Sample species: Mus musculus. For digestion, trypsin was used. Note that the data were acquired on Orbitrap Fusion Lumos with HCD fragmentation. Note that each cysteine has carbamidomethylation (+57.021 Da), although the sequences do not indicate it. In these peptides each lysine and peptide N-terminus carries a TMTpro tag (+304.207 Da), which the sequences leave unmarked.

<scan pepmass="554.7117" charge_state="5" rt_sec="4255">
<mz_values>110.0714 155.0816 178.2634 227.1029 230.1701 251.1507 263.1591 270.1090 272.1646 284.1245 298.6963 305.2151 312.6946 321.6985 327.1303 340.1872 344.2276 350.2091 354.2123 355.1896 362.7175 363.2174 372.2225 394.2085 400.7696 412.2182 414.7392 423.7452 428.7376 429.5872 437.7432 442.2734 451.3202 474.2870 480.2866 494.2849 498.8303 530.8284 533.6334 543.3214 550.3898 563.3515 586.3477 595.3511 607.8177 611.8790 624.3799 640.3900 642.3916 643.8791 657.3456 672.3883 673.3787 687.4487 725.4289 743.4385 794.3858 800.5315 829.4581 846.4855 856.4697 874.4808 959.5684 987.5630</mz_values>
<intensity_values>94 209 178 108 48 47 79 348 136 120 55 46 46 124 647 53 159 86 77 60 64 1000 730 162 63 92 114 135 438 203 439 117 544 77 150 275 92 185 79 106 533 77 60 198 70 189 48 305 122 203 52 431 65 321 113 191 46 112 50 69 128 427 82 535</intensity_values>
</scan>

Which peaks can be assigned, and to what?
immonium H 110.0714, internal PG 155.0816, internal PE 227.1029, internal LH 251.1507, b2-H2O++ 263.1591, internal PGD 270.1090, b2++ 272.1646, internal GPE 284.1245, cleaved tag 305.2151, b3-H2O++ 312.6946, b3++ 321.6985, internal PGDG 327.1303, internal PEL 340.1872, y3++ 344.2276, b4-H2O++ 363.2174, b4++ 372.2225, y4++ 400.7696, b5-H2O++ 428.7376, y8+++ 429.5872, b5++ 437.7432, b1 442.2734, y1 451.3202, y5++ 474.2870, b6++ 494.2849, y6-CH4SO++ 498.8303, y6++ 530.8284, b2 543.3214, y2 550.3898, y7-CH4SO++ 563.3515, y7-H2O++ 586.3477, y7++ 595.3511, y8-CH4SO++ 611.8790, b3-H2O 624.3799, y9-CH4SO++ 640.3900, b3 642.3916, y8++ 643.8791, b10++ 657.3456, y9++ 672.3883, y3 687.4487, b4-H2O 725.4289, b4 743.4385, y4 800.5315, a5 846.4855, b5-H2O 856.4697, b5 874.4808, a6 959.5684, b6 987.5630

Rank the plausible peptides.
HTVTMIPGDGIGPELM[+15.9949]LHVK
Confidence in the match: almost certain
Lower-ranked matches: none

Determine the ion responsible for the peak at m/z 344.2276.
The peak at m/z 344.2276 is assigned to y3++, which represents the last 3 residues (HVK), charge 2+.

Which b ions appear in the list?
b1, b2, b3, b4, b5, b6 and b10.

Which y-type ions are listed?
y1, y2, y3, y4, y5, y6, y7, y8 and y9.

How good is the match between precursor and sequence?
The m/z should be 554.7116 in theory, so the error is +0.3 ppm.